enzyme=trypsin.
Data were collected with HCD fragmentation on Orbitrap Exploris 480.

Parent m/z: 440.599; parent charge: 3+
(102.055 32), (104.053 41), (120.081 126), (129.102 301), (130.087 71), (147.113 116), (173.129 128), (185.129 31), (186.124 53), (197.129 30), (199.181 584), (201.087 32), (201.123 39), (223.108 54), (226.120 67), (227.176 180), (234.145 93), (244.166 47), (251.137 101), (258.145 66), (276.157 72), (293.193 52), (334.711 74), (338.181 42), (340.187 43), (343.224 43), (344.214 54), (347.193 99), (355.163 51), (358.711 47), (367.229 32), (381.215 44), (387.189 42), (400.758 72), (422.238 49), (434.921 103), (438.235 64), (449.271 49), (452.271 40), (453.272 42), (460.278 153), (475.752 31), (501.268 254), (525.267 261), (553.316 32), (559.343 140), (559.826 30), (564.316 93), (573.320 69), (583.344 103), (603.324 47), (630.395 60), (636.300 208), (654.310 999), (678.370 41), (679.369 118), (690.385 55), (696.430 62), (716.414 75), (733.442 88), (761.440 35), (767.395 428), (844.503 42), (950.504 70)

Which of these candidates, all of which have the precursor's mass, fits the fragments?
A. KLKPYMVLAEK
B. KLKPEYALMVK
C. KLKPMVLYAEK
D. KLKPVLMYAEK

Candidate A, KLKPYMVLAEK.

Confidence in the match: 99%
Labelled peaks:
ion	m/z
y(1)	147.113
y(2)	276.157
y(3)	347.193
y(4)	460.278
y(5)	559.343
y(6)	690.385
y(8)	950.504
y(8)^2	475.752
b(5)	630.395
b(6)	761.440
b(6)^2	381.215
y(1)-H2O	129.102
y(1)-NH3	130.087
y(2)-H2O	258.145
b(7)-NH3^2	422.238
a(6)	733.442
precursor-NH3^3	434.921
imm E	102.055
imm M	104.053